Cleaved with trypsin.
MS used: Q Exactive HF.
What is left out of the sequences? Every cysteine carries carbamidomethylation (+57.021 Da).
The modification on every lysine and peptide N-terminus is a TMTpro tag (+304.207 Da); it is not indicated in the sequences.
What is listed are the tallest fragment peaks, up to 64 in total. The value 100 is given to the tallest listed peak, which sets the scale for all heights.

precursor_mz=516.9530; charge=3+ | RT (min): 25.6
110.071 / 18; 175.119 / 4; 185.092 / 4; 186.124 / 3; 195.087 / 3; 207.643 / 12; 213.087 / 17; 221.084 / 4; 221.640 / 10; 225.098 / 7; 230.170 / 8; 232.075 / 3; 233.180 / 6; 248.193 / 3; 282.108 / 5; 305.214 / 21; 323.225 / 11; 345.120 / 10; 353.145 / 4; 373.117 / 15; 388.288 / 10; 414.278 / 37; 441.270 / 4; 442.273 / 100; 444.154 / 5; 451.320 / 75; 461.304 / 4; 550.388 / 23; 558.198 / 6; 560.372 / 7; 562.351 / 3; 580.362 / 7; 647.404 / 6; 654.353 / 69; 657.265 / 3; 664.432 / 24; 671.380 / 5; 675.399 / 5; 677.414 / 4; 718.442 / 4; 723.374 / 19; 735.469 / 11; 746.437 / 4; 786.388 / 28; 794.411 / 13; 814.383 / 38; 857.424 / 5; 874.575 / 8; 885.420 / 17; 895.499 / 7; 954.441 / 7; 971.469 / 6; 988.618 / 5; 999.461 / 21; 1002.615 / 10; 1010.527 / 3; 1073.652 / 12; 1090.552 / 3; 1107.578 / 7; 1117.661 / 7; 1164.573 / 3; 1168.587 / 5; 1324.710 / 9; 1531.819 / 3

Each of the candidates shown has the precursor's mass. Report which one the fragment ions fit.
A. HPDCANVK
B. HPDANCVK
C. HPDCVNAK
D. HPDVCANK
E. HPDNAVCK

A = HPDCANVK.

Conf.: 0.99
Ion assignments: {"H immonium": 110.07, "internal PD-CO": 185.09, "internal PD": 213.09, "b(1)²⁺": 221.64, "internal CA": 232.08, "cleaved tag": 305.21, "internal PDC": 373.12, "a(1)": 414.28, "b(1)": 442.27, "internal PDCA": 444.15, "y(1)": 451.32, "y(2)": 550.39, "internal PDCAN": 558.20, "y(3)-NH3": 647.40, "b(3)": 654.35, "internal PDCANV": 657.27, "y(3)": 664.43, "y(4)-NH3": 718.44, "y(4)": 735.47, "a(4)": 786.39, "b(4)": 814.38, "a(5)": 857.42, "b(5)": 885.42, "y(5)": 895.50, "a(6)": 971.47, "b(6)": 999.46, "y(6)": 1010.53, "y(7)-NH3": 1090.55, "y(7)": 1107.58}